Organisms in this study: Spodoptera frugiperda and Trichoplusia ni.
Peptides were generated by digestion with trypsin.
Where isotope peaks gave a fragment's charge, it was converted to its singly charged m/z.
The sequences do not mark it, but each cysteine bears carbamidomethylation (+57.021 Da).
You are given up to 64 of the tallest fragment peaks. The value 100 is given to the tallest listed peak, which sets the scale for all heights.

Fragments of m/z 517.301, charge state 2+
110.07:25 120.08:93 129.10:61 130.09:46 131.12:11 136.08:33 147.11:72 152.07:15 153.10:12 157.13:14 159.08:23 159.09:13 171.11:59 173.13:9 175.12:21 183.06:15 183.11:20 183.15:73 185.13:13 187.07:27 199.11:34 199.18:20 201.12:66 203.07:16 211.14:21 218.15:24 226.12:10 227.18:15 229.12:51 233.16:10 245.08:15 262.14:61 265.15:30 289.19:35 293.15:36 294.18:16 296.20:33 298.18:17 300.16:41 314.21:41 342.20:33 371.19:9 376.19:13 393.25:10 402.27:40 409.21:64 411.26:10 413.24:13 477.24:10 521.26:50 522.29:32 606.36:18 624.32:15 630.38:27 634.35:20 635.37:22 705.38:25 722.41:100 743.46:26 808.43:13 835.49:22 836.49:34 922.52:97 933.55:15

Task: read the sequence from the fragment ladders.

The precursor ion (m/z 517.301, charge 2+) has a neutral mass of 1032.587 Da.

Stepping through the y ions from the C-terminus, beginning from water plus a proton (19.018):
y1 147.11: +128.09 = K
y2 262.14: +115.03 = D
y3 409.21: +147.07 = F
y4 522.29: +113.08 = L/I
y5 635.37: +113.08 = L/I
y6 722.41: +87.04 = S
y7 835.49: +113.08 = L/I
Taking the last y ion from MH+ leaves 198.10 = maybe P + T; order not shown

That gives [198.10 Da]LSLLFDK; these steps do not settle the rest. Leu and Ile weigh the same, so both are written L.

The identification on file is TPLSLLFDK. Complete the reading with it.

The gap of 198.10 is TP, calculated 198.100.
Its calculated mass is 1032.586 Da, and the precursor gives 1032.587.

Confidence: 0.99
Interpreted peaks: {"y6": 722.41, "imm(F)": 120.08, "y1": 147.11, "y3": 409.21, "y1-H2O": 129.10, "y2": 262.14, "a2": 171.11, "y1-NH3": 130.09, "internal LSL": 314.21, "b2": 199.11, "internal LSL-H2O": 296.20, "y4": 522.29, "y6-NH3": 705.38, "y7": 835.49, "y5": 635.37, "internal PLS": 298.18, "b3-H2O": 294.18, "internal LFD": 376.19, "internal PLSL": 411.26}